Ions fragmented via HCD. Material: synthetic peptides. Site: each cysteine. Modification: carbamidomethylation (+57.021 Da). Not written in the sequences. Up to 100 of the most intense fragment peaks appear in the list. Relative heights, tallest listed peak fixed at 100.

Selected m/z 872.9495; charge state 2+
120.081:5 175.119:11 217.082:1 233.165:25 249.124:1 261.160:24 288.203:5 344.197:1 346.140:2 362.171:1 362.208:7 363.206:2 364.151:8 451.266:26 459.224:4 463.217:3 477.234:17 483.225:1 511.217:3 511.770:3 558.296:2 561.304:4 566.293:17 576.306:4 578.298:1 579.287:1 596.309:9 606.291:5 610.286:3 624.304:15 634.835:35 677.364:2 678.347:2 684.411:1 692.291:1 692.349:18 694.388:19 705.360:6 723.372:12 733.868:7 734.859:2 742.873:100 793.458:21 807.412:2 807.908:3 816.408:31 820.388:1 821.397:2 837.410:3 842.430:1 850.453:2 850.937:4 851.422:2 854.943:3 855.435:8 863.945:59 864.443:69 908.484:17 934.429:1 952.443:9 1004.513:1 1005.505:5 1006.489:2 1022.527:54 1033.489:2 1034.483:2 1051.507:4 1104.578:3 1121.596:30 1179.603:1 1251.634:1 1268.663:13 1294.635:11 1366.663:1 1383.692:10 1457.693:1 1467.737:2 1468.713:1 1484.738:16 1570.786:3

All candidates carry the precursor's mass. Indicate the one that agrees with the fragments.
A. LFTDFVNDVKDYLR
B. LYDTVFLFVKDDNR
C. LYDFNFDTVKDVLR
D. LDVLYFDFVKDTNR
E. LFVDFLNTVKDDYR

A - LFTDFVNDVKDYLR.

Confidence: 99%
Peak annotations: F immonium (120.081), y1 (175.119), int(TD) (217.082), a2 (233.165), int(FT) (249.124), b2 (261.160), y2 (288.203), b3-H2O (344.197), int(FTD-H2O) (346.140), int(DFV) (362.171), b3 (362.208), int(FTD) (364.151), y3 (451.266), b4-H2O (459.224), int(TDFV) (463.217), b4 (477.234), int(FTDF) (511.217), y8++ (511.770), y9++ (561.304), y4 (566.293), a5 (596.309), b5-H2O (606.291), b5 (624.304), y10++ (634.835), y5-NH3 (677.364), y11++ (692.349), y5 (694.388), b6-H2O (705.360), b6 (723.372), y12-H2O++ (733.868), y12++ (742.873), y6 (793.458), y13++ (816.408), b7-NH3 (820.388), b7 (837.410), precursor-H2O++ (863.945), precursor-NH3++ (864.443), y7 (908.484), b8-H2O (934.429), b8 (952.443), y8-H2O (1004.513), y8-NH3 (1005.505), y8 (1022.527), b9-NH3 (1034.483), b9 (1051.507), y9-NH3 (1104.578), y9 (1121.596), b10 (1179.603), y10-NH3 (1251.634), y10 (1268.663), b11 (1294.635), y11-NH3 (1366.663), y11 (1383.692), b12 (1457.693), y12 (1484.738), b13 (1570.786)